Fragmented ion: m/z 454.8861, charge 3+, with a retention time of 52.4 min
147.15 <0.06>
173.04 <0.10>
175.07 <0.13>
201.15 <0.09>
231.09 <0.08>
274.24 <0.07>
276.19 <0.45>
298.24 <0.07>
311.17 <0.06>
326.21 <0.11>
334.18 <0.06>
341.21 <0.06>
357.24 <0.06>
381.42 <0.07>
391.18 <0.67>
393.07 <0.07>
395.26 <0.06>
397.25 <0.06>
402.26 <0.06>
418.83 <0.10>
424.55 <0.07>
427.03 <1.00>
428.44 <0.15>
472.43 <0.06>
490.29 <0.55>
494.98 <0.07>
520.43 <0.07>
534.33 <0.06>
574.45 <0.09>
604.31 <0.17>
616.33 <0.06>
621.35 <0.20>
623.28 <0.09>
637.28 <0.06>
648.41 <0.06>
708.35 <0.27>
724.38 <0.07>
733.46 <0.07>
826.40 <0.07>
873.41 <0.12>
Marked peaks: 175.07 [y1], 276.19 [y2], 391.18 [y3], 490.29 [y4], 621.35 [y5], 311.17 [y5++], 708.35 [y6], 231.09 [b2], 873.41 [b8], 604.31 [y5-NH3], 637.28 [b6-H2O], 724.38 [b7-H2O], 428.44 [b8-H2O++]
ID: TEHLSSSMVDTR (confident)
Modifications: none
Molecular formula: C54H91N17O22S
Theoretical neutral mass: 1361.6245 Da
Intensity explained: 51%
Bond coverage: 7 of 11
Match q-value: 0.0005

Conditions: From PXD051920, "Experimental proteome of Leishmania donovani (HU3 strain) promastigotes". The biological material was derived from Leishmania donovani. Sample details: strain: HU3; material: promastigote cells; time: mid-logarithmic growth phase; medium: RPMI with 10% fetal bovine serum and hemin. Proteins were subjected to digestion with trypsin. MS used: LTQ Orbitrap Velos. Fragment tolerance: 0.5 m/z.